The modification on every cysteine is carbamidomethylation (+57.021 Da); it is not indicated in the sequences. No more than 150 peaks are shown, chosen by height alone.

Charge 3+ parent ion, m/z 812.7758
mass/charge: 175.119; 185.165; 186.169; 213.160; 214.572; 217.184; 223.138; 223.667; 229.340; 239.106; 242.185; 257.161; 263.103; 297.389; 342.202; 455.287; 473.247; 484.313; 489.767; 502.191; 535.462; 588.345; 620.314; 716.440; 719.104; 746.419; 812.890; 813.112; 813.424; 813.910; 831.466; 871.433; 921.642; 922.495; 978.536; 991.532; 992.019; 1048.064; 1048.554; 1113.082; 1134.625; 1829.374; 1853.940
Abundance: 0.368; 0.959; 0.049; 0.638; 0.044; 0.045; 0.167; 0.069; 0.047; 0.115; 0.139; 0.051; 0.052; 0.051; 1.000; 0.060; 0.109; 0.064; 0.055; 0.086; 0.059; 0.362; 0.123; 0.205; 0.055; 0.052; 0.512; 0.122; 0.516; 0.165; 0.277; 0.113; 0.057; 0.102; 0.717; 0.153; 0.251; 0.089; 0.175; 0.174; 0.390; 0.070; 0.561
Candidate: IVELKLDSFEQGVFDKGVASVR (confidence 0.90)
Molecular formula: C110H178N28O34
Matched intensity: 64%
Explained peaks:
175.119 → y1 +R
588.345 → y6
716.440 → y7 +K
831.466 → y8 +D
978.536 → y9 +F
489.767 → y9^2
1134.625 → y11 +GV
1853.940 → y17
1048.064 → y19^2 +LK
213.160 → b2 +IV
342.202 → b3 +E
455.287 → b4 +L
257.161 → y2-NH3
185.165 → a2
242.185 → int LK
263.103 → int FD
484.313 → int ELKL
186.169 → a2+i

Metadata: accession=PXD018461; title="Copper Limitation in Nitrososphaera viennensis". Species sampled: Nitrososphaera viennensis EN76. Conditions of this sample: strain: EN76; material: cells; treatment: copper limitation (TETA chelator); time: 13 days; extract: TRIzol protein extract. Cleavage enzyme: trypsin. Tandem mass spectra were obtained on Q Exactive Plus. Fragment m/z values are singly charged equivalents where a charge could be assigned, and as recorded otherwise.